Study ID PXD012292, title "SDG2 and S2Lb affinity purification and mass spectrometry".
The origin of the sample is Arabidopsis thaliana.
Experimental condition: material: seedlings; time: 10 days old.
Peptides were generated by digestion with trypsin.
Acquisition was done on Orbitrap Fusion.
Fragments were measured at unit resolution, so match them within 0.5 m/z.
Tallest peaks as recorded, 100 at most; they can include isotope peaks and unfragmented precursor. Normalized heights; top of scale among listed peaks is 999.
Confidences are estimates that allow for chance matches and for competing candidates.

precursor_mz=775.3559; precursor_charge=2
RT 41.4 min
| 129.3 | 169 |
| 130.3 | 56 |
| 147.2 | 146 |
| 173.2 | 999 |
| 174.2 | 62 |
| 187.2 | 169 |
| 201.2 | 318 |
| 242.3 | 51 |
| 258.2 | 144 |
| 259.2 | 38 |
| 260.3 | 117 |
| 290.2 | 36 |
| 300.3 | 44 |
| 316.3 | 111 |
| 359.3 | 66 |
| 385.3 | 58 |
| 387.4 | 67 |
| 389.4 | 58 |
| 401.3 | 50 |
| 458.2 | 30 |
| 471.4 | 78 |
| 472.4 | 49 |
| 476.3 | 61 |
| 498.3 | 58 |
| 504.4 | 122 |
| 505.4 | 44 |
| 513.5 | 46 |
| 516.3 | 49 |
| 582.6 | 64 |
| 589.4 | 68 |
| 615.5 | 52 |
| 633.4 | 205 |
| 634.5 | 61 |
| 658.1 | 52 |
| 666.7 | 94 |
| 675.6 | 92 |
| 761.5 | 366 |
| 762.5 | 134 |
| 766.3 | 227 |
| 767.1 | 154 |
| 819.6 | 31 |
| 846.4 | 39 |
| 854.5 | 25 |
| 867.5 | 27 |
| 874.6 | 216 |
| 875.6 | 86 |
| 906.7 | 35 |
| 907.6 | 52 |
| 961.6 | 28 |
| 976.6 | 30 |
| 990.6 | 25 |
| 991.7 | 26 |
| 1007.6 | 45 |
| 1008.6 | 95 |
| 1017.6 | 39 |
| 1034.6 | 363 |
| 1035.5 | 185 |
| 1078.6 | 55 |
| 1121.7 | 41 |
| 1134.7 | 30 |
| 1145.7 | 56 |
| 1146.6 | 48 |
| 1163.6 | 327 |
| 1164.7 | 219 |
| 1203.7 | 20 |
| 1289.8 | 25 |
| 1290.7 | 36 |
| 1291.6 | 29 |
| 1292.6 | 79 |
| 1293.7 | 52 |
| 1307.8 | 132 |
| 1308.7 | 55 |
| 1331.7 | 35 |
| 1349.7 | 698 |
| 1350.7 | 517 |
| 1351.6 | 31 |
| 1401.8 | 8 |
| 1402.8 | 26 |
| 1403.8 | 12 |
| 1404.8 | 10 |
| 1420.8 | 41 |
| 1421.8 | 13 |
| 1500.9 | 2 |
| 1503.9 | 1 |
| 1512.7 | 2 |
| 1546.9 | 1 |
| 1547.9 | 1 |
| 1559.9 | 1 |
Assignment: SIGEEC[Carbamidomethyl]IQEDELK
Posterior probability: 0.99
Modifications: carbamidomethylation on C6 | Chemical formula: C63H104N16O27S | Theoretical neutral mass: 1548.6978 Da | Precursor mass error: -0.3 ppm | Matched intensity: 74% | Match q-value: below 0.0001 | Precursor neutral mass: 1548.697 Da | Residues the ladder does not order: S1-I2
What each peak is: 129.3 y(1)-H2O, 147.2 y(1), 173.2 a(2), 201.2 b(2), 242.3 y(2)-H2O, 258.2 b(3), 260.3 y(2), 359.3 a(4), 387.4 b(4), 389.4 y(3), 498.3 b(5)-H2O, 504.4 y(4), 505.4 y(4) 13C, 516.3 b(5), 582.6 y(9)++, 633.4 y(5), 634.5 y(5) 13C, 675.6 y(11)++, 761.5 y(6), 762.5 y(6) 13C, 766.3 precursor-H2O++, 874.6 y(7), 875.6 y(7) 13C, 1017.6 y(8)-NH3, 1034.6 y(8), 1035.5 y(8) 13C, 1145.7 y(9)-H2O, 1163.6 y(9), 1164.7 y(9) 13C, 1290.7 b(11), 1291.6 b(11) 13C, 1292.6 y(10), 1293.7 y(10) 13C, 1331.7 y(11)-H2O, 1349.7 y(11), 1350.7 y(11) 13C